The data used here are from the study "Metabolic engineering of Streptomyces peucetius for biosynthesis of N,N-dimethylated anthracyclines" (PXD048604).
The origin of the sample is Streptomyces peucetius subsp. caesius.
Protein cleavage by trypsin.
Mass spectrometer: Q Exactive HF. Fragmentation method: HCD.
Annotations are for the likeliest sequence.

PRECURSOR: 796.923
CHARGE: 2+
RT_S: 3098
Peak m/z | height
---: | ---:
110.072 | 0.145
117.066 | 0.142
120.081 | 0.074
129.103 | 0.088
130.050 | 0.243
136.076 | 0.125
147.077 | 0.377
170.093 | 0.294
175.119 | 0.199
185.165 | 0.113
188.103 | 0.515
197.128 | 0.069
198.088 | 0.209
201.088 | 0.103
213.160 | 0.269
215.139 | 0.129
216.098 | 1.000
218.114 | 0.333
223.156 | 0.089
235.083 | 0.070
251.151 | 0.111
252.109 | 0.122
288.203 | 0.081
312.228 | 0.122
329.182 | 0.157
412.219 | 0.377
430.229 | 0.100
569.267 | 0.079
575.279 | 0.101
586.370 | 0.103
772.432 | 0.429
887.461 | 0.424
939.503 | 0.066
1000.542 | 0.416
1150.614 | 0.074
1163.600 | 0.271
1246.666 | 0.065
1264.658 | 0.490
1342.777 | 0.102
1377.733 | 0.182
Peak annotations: 175.119: y1 +R, 288.203: y2 +L, 586.370: y5 +QGI, 772.432: y7 +GE, 887.461: y8 +D, 1000.542: y9 +L, 1163.600: y10 +Y, 1264.658: y11 +T, 1377.733: y12 +I, 216.098: b2 +(+57.02)-SA, 329.182: b3 +I, 430.229: b4 +T, 198.088: b2-H2O, 412.219: b4-H2O, 575.279: b5-H2O, 117.066: a1, 188.103: a2, 197.128: internal IT-H2O, 215.139: internal IT, 136.076: immonium Y
Peptide matches: {"(+57.02)-SAITYLDGEQGILR": "moderate"}
Observed mass: 1591.831 Da